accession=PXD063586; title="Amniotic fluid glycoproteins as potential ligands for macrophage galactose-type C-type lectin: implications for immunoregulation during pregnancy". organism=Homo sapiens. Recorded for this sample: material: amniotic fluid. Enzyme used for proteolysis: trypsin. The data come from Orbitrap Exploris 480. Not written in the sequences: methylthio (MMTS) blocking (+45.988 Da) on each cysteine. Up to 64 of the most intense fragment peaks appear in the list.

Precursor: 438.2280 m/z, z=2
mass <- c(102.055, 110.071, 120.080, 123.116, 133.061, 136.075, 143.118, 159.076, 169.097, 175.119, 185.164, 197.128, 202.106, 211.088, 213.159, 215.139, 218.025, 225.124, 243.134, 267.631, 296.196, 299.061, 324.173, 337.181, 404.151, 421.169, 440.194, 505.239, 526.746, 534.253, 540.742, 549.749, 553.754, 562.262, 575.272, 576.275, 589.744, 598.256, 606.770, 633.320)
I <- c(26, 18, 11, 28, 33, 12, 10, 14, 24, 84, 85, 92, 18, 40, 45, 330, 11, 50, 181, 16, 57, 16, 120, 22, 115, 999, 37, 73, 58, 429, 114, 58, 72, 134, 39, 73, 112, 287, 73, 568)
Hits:
1. ELVIPCR, highly likely, 90%
Modified residues: only the fixed ones | Formula: C37H66N10O10S2 | Theoretical neutral mass: 874.4405 Da | Precursor mass error: +1.1 ppm | Bonds covered: 4 of 6 | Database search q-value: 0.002 | Species: Homo sapiens
Marked peaks: {"y3": 421.169, "y5": 633.320, "y4": 534.253, "a2": 215.139, "b2": 243.134, "int. LV-CO": 185.164, "y1": 175.119, "b2-H2O": 225.124, "int. LV": 213.159, "a1": 102.055, "y4²⁺": 267.631}